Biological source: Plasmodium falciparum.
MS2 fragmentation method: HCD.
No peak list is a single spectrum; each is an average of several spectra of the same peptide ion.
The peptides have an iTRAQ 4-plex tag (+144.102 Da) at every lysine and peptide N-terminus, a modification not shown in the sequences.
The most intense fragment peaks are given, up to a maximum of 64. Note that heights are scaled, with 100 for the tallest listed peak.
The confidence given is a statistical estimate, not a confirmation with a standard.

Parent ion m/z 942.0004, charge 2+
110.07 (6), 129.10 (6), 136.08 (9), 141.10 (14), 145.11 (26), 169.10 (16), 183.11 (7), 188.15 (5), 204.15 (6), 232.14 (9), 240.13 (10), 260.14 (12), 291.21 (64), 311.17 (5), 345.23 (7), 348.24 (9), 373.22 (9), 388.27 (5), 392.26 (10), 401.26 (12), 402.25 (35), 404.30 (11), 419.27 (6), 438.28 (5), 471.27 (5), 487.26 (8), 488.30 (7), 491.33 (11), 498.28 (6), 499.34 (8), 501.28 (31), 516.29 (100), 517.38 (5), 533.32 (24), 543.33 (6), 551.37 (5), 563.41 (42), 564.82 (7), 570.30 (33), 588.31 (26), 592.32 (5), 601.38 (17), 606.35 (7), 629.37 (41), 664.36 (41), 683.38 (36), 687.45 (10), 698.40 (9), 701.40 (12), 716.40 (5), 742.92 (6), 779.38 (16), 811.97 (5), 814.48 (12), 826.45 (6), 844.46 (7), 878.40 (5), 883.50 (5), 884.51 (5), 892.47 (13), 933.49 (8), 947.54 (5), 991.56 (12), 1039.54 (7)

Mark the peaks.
[(516.29, "b4"), (291.21, "y1"), (629.37, "b5"), (664.36, "y4"), (402.25, "b3"), (145.11, "intact tag"), (533.32, "y3"), (601.38, "a5"), (779.38, "y5"), (892.47, "y6"), (401.26, "y2-H2O"), (232.14, "b1"), (698.40, "b6-H2O"), (933.49, "prec-NH3^2"), (345.23, "b2"), (488.30, "a4"), (844.46, "b7"), (1039.54, "y7"), (419.27, "y2"), (204.15, "a1"), (498.28, "b4-H2O"), (716.40, "b6")]

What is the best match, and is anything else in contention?
SIGNISQFLDMNQK
Confidence: 99%
Could also be: nothing close